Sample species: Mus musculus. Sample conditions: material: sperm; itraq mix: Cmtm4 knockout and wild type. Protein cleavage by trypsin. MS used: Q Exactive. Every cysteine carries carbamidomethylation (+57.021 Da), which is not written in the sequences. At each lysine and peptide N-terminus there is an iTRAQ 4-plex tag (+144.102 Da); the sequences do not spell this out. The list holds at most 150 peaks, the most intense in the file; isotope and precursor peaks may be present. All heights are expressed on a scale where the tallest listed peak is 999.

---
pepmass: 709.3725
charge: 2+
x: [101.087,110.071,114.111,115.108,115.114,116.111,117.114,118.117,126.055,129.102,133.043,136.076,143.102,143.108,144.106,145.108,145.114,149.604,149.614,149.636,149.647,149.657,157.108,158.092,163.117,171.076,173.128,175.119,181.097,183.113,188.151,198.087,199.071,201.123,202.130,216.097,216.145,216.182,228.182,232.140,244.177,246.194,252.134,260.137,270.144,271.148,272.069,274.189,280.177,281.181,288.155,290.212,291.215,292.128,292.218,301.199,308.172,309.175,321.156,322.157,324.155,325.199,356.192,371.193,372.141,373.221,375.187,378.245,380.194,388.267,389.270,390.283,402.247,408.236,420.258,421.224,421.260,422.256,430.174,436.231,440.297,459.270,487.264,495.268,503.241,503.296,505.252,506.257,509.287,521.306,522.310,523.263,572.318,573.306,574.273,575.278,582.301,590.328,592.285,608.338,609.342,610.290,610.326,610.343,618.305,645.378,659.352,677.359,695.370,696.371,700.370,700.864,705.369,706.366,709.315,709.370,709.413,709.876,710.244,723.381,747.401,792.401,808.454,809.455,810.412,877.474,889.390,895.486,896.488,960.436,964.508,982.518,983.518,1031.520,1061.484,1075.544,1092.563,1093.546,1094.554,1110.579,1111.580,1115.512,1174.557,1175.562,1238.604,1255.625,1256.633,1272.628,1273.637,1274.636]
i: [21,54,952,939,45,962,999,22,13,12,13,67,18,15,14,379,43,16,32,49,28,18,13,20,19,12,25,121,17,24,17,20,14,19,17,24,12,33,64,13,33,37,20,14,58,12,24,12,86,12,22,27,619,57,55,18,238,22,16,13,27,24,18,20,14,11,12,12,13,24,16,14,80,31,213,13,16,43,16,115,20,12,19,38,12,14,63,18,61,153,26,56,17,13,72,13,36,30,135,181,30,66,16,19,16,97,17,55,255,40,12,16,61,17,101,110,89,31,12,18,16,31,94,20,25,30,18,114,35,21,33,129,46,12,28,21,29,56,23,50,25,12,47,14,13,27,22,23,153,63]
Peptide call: YQSSLSSTEK
Posterior probability: 0.99
Alternative assignments: none
Elemental formula: C55[13C]6H100N14[15N]2O22; Precursor mass error: -2.5 ppm; Source protein: Endoplasmic reticulum aminopeptidase 1 (Erap1, Q9EQH2); Location: 778-787; Observed mass: 1416.730 Da; Residues the ladder does not order: none
Interpreted peaks: y1 291.215, y2 420.258, y3 521.306, y4 608.338, y5 695.370, y6 808.454, y7 895.486, y8 982.518, y9 1110.579, b1 308.172, b2 436.231, b3 523.263, b4 610.290, b5 723.381, b6 810.412, y1-NH3 274.189, y2-H2O 402.247, y3-H2O 503.296, y4-H2O 590.328, y5-H2O 677.359, y7-H2O 877.474, y8-H2O 964.508, y9-H2O 1092.563, y9-NH3 1093.546, b3-H2O 505.252, b4-H2O 592.285, b5-H2O 705.369, b6-H2O 792.401, a1 280.177, a2 408.236, a3 495.268, a4 582.301, precursor-H2O^2+ 700.370, precursor-NH3^2+ 700.864, precursor^2+ 709.370, int(SL-CO) 173.128, int(SL-H2O) 183.113, int(QS-H2O) 198.087, int(SL) 201.123, int(QS) 216.097, int(SSL-H2O) 270.144, int(SSL) 288.155, int(SSLS) 375.187, imm. Y 136.076, intact tag 145.108, tag reporter 114.111, tag reporter 115.108, tag reporter 115.114, tag reporter 116.111, tag reporter 117.114, tag reporter isotope 118.117, int(SSL-H2O) isotope 271.148, a1 isotope 281.181, y1 isotope 292.218, b1 isotope 309.175, y2 isotope 421.260, b3-H2O isotope 506.257, y3 isotope 522.310, y4 isotope 609.342, y4 2nd isotope 610.343, y5 isotope 696.371, b5-H2O isotope 706.366, precursor^2+ isotope 709.876, y6 isotope 809.455, y7 isotope 896.488, y8 isotope 983.518, y9-NH3 isotope 1094.554, y9 isotope 1111.580